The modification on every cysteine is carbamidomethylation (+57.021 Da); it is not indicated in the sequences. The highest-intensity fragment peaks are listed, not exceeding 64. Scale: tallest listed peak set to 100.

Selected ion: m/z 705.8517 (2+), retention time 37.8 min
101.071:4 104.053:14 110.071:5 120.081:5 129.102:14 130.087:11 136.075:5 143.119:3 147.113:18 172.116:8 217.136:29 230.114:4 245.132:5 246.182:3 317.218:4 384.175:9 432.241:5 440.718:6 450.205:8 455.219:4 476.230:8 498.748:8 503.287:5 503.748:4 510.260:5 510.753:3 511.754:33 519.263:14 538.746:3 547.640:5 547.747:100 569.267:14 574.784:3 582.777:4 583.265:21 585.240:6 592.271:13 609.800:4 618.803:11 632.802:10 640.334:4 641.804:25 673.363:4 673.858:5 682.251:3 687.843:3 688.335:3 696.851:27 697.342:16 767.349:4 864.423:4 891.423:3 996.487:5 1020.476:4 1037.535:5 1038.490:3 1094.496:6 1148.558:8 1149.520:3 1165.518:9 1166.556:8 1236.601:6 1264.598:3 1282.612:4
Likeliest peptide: no peptide assigned

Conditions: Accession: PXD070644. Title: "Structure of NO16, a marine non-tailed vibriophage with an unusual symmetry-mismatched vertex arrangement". The study's record names Vibrio anguillarum and Elsinorevirus NO16. Sample details: material: SDS-PAGE gel band (60 kDa) of purified phage preparation; extract: in-gel trypsin digestion. Protein cleavage by trypsin. Fragment spectra were generated by HCD and measured on Orbitrap Exploris 240.